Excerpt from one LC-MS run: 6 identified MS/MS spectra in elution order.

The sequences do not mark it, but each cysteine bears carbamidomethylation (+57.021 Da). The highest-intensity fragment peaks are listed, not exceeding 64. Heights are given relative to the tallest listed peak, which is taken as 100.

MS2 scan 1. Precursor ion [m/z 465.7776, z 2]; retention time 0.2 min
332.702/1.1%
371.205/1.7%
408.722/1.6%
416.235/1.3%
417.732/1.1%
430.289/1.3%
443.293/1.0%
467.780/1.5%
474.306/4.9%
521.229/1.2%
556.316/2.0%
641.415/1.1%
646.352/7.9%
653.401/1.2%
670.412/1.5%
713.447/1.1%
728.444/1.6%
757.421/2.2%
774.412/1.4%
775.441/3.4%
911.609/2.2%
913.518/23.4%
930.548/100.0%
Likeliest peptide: RKGDVISR
Certainty: probable, 90%
Elemental formula: C38H71N15O12
Error: -0.0 ppm
Bond coverage: 3 of 7
Peak labels: y4 = 474.31 | b5 = 556.32 | y6 = 646.35 | y7-17 = 757.42 | p = 930.55

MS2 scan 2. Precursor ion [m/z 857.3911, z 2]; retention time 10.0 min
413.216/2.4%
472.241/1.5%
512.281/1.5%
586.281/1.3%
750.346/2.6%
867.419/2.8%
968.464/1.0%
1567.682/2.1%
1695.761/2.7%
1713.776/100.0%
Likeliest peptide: VDKENCTPEEVHEK
Certainty: probable, 90%
Elemental formula: C70H112N20O28S
Error: +0.0 ppm
Bond coverage: 8 of 13
Peak labels: y3 = 413.22 | b4 = 472.24 | y4 = 512.28 | b5 = 586.28 | y12(2+) = 750.35 | y7 = 867.42 | y8 = 968.46 | b13 = 1567.68 | p = 1713.78

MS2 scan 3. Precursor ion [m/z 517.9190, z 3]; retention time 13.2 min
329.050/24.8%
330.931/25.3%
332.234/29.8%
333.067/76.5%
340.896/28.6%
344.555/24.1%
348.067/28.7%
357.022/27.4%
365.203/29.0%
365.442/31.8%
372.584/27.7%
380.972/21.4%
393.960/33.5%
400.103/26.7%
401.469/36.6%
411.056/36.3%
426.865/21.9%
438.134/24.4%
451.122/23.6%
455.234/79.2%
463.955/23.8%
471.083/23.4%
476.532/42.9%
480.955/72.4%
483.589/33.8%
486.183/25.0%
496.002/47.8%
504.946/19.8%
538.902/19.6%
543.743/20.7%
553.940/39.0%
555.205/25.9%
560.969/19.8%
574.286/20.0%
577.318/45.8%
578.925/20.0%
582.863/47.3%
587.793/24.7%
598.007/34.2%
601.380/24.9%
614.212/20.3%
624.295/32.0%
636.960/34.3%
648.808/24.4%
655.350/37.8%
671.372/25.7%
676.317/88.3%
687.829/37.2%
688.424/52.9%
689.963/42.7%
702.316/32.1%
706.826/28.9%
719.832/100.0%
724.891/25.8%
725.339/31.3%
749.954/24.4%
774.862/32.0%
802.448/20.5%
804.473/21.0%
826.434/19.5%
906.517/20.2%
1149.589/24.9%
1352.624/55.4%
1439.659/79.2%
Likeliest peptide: LSGM[Oxidation]DETNSNALKR
Certainty: probable, 90%
Elemental formula: C61H106N20O25S
Error: -0.5 ppm
Bond coverage: 5 of 13
Peak labels: y10(2+) = 574.29 | y5 = 601.38 | y6-17 = 671.37 | y12(2+) = 676.32 | y13-64(2+) = 687.83 | y13(2+) = 719.83 | y7 = 802.45

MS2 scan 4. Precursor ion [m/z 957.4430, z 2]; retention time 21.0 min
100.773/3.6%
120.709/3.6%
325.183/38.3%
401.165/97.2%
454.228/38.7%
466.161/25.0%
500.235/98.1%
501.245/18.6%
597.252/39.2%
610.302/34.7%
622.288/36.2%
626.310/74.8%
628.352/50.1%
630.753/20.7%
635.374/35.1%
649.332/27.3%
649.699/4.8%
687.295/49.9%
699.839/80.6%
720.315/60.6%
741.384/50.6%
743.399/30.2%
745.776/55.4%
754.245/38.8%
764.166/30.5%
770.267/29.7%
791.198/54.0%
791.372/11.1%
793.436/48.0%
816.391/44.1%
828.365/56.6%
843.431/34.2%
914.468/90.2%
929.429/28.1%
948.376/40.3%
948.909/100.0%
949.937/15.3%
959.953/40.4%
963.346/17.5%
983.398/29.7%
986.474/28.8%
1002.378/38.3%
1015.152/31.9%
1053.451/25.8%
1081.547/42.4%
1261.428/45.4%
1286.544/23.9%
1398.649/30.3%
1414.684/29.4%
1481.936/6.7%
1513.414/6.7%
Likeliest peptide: DGLDVNSNNAATNPNGVNK
Certainty: probable, 90%
Elemental formula: C76H124N26O32
Error: -8.4 ppm
Bond coverage: 5 of 18
Peak labels: b4 = 401.17 | b5 = 500.24 | b6-17 = 597.25 | y6 = 628.35 | y8 = 843.43 | y9 = 914.47 | b10-17 = 983.40 | b11-18 = 1053.45 | y11-18 = 1081.55 | b13 = 1286.54 | y14 = 1414.68

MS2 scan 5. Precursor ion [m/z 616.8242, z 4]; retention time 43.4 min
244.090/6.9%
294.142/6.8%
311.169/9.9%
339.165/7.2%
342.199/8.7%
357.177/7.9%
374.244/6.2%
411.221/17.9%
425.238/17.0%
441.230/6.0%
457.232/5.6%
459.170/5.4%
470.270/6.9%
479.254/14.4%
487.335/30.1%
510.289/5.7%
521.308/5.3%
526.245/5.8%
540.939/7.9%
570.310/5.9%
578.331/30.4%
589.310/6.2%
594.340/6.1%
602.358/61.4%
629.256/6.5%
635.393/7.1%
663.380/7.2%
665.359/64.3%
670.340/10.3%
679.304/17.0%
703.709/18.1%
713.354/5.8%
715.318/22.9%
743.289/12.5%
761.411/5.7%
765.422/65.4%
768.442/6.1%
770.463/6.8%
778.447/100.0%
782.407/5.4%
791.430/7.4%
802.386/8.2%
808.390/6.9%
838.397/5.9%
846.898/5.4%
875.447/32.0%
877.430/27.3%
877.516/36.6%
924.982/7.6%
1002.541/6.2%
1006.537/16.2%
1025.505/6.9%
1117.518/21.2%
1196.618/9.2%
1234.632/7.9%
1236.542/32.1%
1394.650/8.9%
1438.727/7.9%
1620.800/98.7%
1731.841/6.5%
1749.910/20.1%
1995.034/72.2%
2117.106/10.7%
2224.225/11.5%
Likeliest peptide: ENLLFVKPNATDEDLYDALKR
Certainty: probable, 90%
Elemental formula: C110H174N28O36
Error: +1.3 ppm
Bond coverage: 7 of 20
Peak labels: b2 = 244.09 | b3-18 = 339.17 | b3 = 357.18 | int LLF = 374.24 | b4 = 470.27 | y4 = 487.34 | y14(3+) = 540.94 | y5 = 602.36 | y6 = 765.42 | y14-17(2+) = 802.39 | y14 = 1620.80 | y15-17 = 1731.84 | y17 = 1995.03

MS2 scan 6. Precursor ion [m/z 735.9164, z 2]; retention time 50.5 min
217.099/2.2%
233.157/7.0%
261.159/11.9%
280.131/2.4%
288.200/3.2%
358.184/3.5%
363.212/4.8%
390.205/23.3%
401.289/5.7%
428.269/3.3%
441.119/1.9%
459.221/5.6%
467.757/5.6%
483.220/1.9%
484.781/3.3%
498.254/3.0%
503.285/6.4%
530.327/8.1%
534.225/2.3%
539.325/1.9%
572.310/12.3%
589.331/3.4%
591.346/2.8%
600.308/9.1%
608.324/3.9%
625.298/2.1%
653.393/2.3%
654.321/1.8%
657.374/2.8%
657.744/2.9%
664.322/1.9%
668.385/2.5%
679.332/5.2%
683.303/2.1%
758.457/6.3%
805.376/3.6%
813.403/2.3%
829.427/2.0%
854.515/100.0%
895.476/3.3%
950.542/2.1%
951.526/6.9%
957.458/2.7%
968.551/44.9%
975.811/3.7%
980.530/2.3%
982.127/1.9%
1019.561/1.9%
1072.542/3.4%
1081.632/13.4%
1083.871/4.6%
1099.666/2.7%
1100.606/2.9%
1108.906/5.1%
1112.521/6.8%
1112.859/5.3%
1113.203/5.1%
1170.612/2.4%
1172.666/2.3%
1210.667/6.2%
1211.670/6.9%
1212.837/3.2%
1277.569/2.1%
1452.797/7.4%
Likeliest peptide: FLEINPNIELLR
Certainty: confident, 99%
Elemental formula: C68H111N17O19
Error: -4.1 ppm
Bond coverage: 7 of 11
Peak labels: b2 = 261.16 | y2 = 288.20 | b3 = 390.21 | y3 = 401.29 | y8(2+) = 484.78 | b4 = 503.29 | y4 = 530.33 | b5-17 = 600.31 | y7 = 854.52 | y8-18 = 950.54 | y8-17 = 951.53 | y8 = 968.55 | y9 = 1081.63 | y10 = 1210.67 | y10 13C = 1211.67

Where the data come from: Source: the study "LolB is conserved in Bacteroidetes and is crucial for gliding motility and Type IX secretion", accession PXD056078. The sample originates from Flavobacterium johnsoniae. Digestion of the proteins employed trypsin. Spectrometer: timsTOF Pro.